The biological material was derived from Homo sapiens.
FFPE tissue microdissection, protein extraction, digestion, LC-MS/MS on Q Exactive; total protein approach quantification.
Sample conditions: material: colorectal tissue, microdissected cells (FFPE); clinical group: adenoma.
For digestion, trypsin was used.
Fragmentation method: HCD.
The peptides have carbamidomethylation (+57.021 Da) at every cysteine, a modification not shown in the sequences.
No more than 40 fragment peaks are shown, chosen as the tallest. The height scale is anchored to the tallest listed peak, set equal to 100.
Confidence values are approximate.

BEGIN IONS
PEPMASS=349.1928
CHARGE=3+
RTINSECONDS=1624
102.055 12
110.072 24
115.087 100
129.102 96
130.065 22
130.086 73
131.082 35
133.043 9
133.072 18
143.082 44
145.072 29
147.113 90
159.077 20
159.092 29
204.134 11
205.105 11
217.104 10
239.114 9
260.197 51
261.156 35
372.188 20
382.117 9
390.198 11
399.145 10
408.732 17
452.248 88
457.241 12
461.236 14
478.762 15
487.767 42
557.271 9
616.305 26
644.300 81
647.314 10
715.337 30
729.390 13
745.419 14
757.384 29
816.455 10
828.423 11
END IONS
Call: AASAAREELK
Estimated confidence: near certain, 99%
Molecular formula: C43H76N14O16
Monoisotopic mass: 1044.5564 Da
Explained intensity: 61%
Cleavages seen: 7 of 9
Protein match: Lamin-B2 (LMNB2, Q03252)
Order taken from the database: R6-E8
Peak identities:
102.06 imm E
115.09 a2
129.10 y1-H2O
130.09 y1-NH3
131.08 internal-AS-CO
143.08 b2
147.11 y1
159.08 internal-AS
260.20 y2
372.19 b5
408.73 y7²⁺
452.25 y8²⁺
478.76 y9-H2O²⁺
487.77 y9²⁺
745.42 y6
816.46 y7
Looks chimeric with: CTHWAEGGK, charge 3, m/z 349.16; its peaks: y2 204.13, y3 261.16, y4 390.20, b3 399.15, y5 461.24, y6 647.31